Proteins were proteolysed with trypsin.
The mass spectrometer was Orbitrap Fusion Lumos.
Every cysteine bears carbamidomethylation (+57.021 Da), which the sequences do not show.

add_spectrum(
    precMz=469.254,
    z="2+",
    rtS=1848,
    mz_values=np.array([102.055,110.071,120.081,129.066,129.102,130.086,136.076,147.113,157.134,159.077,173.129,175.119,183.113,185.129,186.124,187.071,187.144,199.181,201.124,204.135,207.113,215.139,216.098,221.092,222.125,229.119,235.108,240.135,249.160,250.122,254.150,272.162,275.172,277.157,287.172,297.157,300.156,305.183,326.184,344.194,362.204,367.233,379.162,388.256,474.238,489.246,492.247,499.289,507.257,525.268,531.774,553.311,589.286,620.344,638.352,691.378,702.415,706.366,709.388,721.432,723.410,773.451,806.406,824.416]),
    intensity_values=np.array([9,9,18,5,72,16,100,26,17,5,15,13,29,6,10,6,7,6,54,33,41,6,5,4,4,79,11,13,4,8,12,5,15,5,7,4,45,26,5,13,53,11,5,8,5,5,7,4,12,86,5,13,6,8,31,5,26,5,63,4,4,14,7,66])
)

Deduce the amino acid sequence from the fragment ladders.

Precursor m/z = 469.254, charge = 2+, neutral mass = 936.493 Da.

y series, C-terminal end first, starting from the mass of water plus a proton (19.018):
y1 147.113: +128.095 = K
y2 204.135: +57.022 = G
y3 305.183: +101.048 = T
y4 362.204: +57.021 = G
y5 525.268: +163.064 = Y
y6 638.352: +113.084 = L/I
y7 709.388: +71.036 = A
y8 824.416: +115.028 = D
Intact peptide (MH+) less the final y ion: 113.08 = L/I

The b series is read from the N-terminus and starts from a proton (1.007):
b2 229.119: +228.112 = possibly D + L/I, or E + V, or M + P (order not shown)
b3 300.156: +71.037 = A

Peptide match LDALYGTGK; calc. mass 936.492 Da. Telling L from I takes more than these masses.

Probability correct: 0.99
Ion assignments:
129.102 → y(1)-H2O
130.086 → y(1)-NH3
136.076 → imm(Y)
147.113 → y(1)
157.134 → int AL-CO
159.077 → int GT
185.129 → int AL
186.124 → y(2)-H2O
187.071 → int DA
201.124 → a(2)
204.135 → y(2)
216.098 → int GTG
221.092 → int YG
229.119 → b(2)
249.160 → int LY-CO
272.162 → a(3)
277.157 → int LY
287.172 → y(3)-H2O
300.156 → b(3)
305.183 → y(3)
344.194 → y(4)-H2O
362.204 → y(4)
379.162 → int YGTG
507.257 → y(5)-H2O
525.268 → y(5)
620.344 → y(6)-H2O
638.352 → y(6)
691.378 → y(7)-H2O
709.388 → y(7)
806.406 → y(8)-H2O
824.416 → y(8)